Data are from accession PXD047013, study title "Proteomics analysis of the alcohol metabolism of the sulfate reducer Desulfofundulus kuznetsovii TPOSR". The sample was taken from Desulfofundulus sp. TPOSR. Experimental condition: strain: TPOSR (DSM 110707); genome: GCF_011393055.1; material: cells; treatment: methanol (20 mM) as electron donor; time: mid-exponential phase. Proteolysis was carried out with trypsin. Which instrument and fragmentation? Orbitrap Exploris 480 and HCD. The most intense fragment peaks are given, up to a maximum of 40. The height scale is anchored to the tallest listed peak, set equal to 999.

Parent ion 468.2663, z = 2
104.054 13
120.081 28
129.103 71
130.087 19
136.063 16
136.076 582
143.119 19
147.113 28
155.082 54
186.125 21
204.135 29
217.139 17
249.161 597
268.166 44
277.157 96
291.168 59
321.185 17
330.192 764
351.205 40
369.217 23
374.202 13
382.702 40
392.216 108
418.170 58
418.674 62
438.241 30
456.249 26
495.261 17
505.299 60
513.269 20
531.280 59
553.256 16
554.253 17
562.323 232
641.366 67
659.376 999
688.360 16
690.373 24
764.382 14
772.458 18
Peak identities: 147.113 -> y1 +K, 204.135 -> y2 +G, 291.168 -> y3 +S, 392.216 -> y4 +T, 505.299 -> y5 +L, 562.323 -> y6 +G, 659.376 -> y7 +P, 330.192 -> y7 2+, 772.458 -> y8 +L, 277.157 -> b2 +YL, 129.103 -> y1-H2O, 130.087 -> y1-NH3, 186.125 -> y2-H2O, 374.202 -> y4-H2O, 641.366 -> y7-H2O, 321.185 -> y7-H2O 2+, 249.161 -> a2, 155.082 -> int. PG, 268.166 -> int. LPG, 369.217 -> int. PGLT, 456.249 -> int. PGLTS, 513.269 -> int. PGLTSG, 136.076 -> imm. Y
Leading candidate: YLPGLTSGK (confidence 0.99)
Mods: none
Calculated mass: 934.5124 Da
Share of listed intensity explained: 89%
Backbone bonds with an ion: 8 of 8
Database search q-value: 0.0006
Observed mass: 934.518 Da
Order not fixed by the main ion series: none